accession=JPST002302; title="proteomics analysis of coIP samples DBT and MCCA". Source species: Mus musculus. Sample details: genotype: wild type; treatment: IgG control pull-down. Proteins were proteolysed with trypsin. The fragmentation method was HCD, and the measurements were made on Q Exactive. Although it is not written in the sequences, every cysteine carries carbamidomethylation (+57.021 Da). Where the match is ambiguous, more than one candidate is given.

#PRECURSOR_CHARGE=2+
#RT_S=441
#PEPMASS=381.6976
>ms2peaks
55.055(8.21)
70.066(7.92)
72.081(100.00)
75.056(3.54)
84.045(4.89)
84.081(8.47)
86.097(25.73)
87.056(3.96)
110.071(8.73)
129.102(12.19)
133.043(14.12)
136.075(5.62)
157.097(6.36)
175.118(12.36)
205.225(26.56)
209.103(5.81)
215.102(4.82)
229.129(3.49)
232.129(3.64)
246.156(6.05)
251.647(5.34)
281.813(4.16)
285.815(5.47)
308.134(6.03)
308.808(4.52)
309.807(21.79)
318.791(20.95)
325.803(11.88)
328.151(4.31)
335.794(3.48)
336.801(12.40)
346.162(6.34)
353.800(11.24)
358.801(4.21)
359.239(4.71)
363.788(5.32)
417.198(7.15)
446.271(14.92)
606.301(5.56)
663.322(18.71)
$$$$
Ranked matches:
  VGCSIAR [90%]
Precursor error: -6.2 ppm
Cleavages seen: 6 of 6
Protein's organism: Mus musculus
Residues the ladder does not order: none
Fragment matches: 175.118 -> y1; 246.156 -> y2; 359.239 -> y3; 446.271 -> y4; 606.301 -> y5; 663.322 -> y6; 157.097 -> b2; 229.129 -> y2-NH3; 129.102 -> a2; 72.081 -> Imm-V; 86.097 -> Imm-L/I; 133.043 -> Imm-C(cam)